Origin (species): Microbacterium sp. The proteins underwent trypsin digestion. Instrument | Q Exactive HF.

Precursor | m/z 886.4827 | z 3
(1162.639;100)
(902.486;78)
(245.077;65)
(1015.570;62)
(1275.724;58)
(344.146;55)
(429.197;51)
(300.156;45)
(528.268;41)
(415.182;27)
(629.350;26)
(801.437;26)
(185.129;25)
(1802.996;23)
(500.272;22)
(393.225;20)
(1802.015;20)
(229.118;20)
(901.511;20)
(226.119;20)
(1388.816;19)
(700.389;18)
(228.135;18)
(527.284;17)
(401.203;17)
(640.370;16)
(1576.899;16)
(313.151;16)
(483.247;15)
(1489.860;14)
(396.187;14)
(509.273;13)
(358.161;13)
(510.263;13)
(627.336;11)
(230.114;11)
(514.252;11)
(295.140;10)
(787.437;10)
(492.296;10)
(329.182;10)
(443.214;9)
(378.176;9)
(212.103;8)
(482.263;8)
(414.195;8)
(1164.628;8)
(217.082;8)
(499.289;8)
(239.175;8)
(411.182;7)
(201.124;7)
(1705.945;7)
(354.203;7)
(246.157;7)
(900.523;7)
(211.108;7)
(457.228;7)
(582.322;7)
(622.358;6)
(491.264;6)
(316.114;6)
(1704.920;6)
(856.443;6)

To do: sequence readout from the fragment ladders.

Charge 3+ and m/z 886.4827 put the neutral mass of the precursor at 2656.426 Da.

y series, read from the C-terminus, starting from water plus a proton (19.018):
y2 246.157: +227.139 = possibly A + R, or L/I + N, or Q + V
y3 393.225: +147.068 = F
y4 492.296: +99.071 = V
y5 629.350: +137.054 = H
y6 700.389: +71.039 = A
y7 801.437: +101.048 = T
y8 902.486: +101.049 = T
y9 1015.570: +113.084 = L/I
y10 1162.639: +147.069 = F
y11 1275.724: +113.085 = L/I
y12 1388.816: +113.092 = L/I
y13 1489.860: +101.044 = T
y14 1576.899: +87.039 = S
y? 1802.015: +225.116 = possibly P + Q
Gap from the last y ion to MH+: 855.42 = an unassigned stretch

b ladder (N-terminus first), start = proton (1.007):
b2 185.129: +184.122 = possibly A + L/I
b3 300.156: +115.027 = D
b4 429.197: +129.041 = E
b5 528.268: +99.071 = V
b6 627.336: +99.068 = V
b8 856.443: +229.107 = possibly Q + T

Sequence with mass gaps: [gap 184.122]DEVV[gap 229.107][gap 225.116]STLLFLTTAHVF[gap 227.139]. Read L as L or I.

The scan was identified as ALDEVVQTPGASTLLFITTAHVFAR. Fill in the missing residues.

AL accounts for the 184.122 gap (calc. 184.121).
QT accounts for the 229.107 gap (calc. 229.106).
PGA accounts for the 225.116 gap (calc. 225.111).
AR accounts for the 227.139 gap (calc. 227.138).
Its calculated mass is 2656.422 Da, and the precursor gives 2656.426.

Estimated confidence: 0.99
What each peak is: b2 = 185.129, internal LD-CO = 201.124, internal QT-H2O = 212.103, internal DE-CO = 217.082, internal PGA = 226.119, internal VQ = 228.135, internal LD = 229.118, internal QT = 230.114, internal DE = 245.077, y2 = 246.157, b3 = 300.156, internal PGAS = 313.151, internal VQT = 329.182, internal DEV = 344.146, internal LDE = 358.161, y3 = 393.225, a4 = 401.203, b4 = 429.197, internal DEVV = 443.214, internal LDEV = 457.228, y4 = 492.296, y9-H2O^2 = 499.289, a5 = 500.272, internal PGASTL = 527.284, b5 = 528.268, b6 = 627.336, y5 = 629.350, y6 = 700.389, y7 = 801.437, b8 = 856.443, y17^2 = 901.511, y8 = 902.486, y9 = 1015.570, y10 = 1162.639, y11 = 1275.724, y12 = 1388.816, y13 = 1489.860, y14 = 1576.899, y17 = 1802.015